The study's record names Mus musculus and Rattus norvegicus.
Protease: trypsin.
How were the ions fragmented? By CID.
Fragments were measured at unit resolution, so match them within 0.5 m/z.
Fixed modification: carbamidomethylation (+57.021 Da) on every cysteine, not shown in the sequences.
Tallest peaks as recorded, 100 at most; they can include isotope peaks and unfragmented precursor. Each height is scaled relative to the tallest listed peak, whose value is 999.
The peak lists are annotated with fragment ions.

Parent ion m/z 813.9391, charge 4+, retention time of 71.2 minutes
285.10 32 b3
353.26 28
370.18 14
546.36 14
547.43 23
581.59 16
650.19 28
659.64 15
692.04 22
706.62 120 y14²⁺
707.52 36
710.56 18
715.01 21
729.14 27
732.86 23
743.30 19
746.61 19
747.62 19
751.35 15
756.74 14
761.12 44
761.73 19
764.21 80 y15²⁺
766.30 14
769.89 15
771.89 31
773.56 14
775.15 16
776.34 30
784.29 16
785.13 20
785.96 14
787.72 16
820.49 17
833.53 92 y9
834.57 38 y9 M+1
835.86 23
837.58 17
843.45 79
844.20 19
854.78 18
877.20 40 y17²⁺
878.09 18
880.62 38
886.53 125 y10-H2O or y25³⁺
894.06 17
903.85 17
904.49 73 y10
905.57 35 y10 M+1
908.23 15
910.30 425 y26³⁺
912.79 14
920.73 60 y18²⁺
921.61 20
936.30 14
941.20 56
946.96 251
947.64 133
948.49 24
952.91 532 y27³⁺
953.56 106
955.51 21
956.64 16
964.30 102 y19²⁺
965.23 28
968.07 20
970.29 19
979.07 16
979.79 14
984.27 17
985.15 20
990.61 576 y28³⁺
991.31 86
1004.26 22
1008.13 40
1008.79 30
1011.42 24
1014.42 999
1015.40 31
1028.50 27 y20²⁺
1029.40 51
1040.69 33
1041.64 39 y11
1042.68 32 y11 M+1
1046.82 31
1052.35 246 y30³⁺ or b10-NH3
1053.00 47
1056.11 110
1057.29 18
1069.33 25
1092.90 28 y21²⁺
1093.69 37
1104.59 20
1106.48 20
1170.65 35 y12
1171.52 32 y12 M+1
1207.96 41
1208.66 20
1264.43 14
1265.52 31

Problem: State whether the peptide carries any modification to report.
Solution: No, there is none to report.

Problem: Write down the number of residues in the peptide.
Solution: Residue count: 31.

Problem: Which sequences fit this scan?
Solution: VNALQAELTEKESSLIDLKEHASSLASAGLK
Confidence: firm

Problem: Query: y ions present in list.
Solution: y9, y10, y11, y12, y14, y15, y17, y18, y19, y20, y21, y26, y27 and y28.

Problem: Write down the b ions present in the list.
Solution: b3.

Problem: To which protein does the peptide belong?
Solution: ERC protein 2 (Erc2, Q6PH08, Mus musculus), residues 629 to 659 (other genes whose proteins hold it: 2).